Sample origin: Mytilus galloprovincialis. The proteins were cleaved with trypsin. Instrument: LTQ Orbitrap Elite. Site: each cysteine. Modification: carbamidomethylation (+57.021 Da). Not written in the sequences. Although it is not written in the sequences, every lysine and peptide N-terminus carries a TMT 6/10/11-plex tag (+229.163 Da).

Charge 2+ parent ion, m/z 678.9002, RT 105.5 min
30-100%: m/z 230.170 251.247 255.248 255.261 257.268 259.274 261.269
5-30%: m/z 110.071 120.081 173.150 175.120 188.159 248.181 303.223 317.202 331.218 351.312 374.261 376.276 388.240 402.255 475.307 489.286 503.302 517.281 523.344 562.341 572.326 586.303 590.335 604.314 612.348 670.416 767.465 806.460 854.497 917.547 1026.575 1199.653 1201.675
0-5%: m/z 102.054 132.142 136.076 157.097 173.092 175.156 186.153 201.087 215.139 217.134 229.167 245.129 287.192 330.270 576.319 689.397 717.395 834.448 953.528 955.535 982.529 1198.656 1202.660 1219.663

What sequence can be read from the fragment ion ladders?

The precursor sits at m/z 678.9002 with charge 2+, so the neutral mass is 1355.786 Da.

y ladder, starting at 19.018 for water plus a proton, read from the C-terminus:
y1 376.276: +357.258 = K(+229.16)
y2 523.344: +147.068 = F
y3 670.416: +147.072 = F
y4 767.465: +97.049 = P
y5 854.497: +87.032 = S
y6 955.535: +101.038 = T
y7 1026.575: +71.040 = A
Interval from the last y ion to the full peptide (MH+): 330.22 = T with the terminal +229.16

From a start of one proton (1.007), the b ions read from the N-terminal end:
b1 331.218: +330.211 = T with the terminal +229.16
b2 402.255: +71.037 = A
b3 503.302: +101.047 = T
b4 590.335: +87.033 = S
b6 834.448: +244.113 = a gap that fits F + P, or L/I + M (order open)
Remainder from the last b ion to MH+ minus water: 504.33 = a gap that fits F + K(+229.16) (order open)

The spectrum matches TATSPFFK, whose calculated mass is 1355.785 Da.

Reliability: 0.99
Annotated peaks:
376.276 → y1
523.344 → y2
670.416 → y3
767.465 → y4
854.497 → y5
955.535 → y6
1026.575 → y7
331.218 → b1
402.255 → b2
503.302 → b3
590.335 → b4
834.448 → b6
572.326 → b4-H2O
303.223 → a1
374.261 → a2
475.307 → a3
562.341 → a4
806.460 → a6
120.081 → immonium F
230.170 → whole tag